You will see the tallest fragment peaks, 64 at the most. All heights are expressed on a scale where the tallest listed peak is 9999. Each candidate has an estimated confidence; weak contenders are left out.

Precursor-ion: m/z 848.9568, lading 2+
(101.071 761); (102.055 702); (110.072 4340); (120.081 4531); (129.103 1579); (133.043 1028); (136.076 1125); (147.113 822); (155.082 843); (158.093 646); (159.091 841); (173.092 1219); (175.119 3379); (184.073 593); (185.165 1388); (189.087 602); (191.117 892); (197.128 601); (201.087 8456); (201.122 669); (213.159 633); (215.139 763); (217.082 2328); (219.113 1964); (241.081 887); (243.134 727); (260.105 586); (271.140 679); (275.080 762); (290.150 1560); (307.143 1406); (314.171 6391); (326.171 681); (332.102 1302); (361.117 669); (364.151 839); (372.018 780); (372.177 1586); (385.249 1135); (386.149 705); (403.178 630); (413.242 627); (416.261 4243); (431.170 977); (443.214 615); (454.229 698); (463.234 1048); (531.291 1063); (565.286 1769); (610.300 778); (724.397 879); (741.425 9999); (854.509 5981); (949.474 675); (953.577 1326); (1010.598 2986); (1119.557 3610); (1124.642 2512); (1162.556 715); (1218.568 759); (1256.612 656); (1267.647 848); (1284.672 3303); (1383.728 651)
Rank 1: AELVC[Carbamidomethyl]NGVLPIDQLR (99%)
Modified residues: carbamidomethylation on C5; Chemical formula: C73H125N21O23S; Precursor error: +0.7 ppm; Explained intensity: 61%; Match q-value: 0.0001; From protein: Nucleolar GTP-binding protein 2 (NCU04166, Q1K6P4); Neutral mass: 1695.899 Da
Ion assignments: y(6) at 741.425, b(2) at 201.087, b(3) at 314.171, y(7) at 854.509, y(3) at 416.261, y(1) at 175.119, y(11) at 1284.672, y(9) at 1010.598, y(10) at 1124.642, int LV-CO at 185.165, y(8) at 953.577, int C[Carbamidomethyl]NG at 332.102, a(2) at 173.092, y(4) at 531.291, immonium C(cam) at 133.043, int VC[Carbamidomethyl]NG at 431.170, y(6)-NH3 at 724.397, y(11)-NH3 at 1267.647, int EL-CO at 215.139, int C[Carbamidomethyl]N at 275.080, immonium Q at 101.071, int EL at 243.134, immonium E at 102.055, int PIDQ at 454.229, int PID at 326.171, int NGV at 271.140, y(12) at 1383.728, y(1)-NH3 at 158.093, int LV at 213.159, b(4) at 413.242, int VC[Carbamidomethyl] at 260.105

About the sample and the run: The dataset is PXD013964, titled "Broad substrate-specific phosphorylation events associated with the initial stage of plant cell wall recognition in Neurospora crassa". Material from Neurospora crassa was analysed. Conditions of this sample: strain: FGSC 2489; genotype: wild type; medium: Vogel's salts, pre-grown on 2% sucrose; treatment: glucomannodextrins; dose: 2 mM; time: 2 minute. Peptides were generated by digestion with trypsin. Instrument for these spectra: Q Exactive.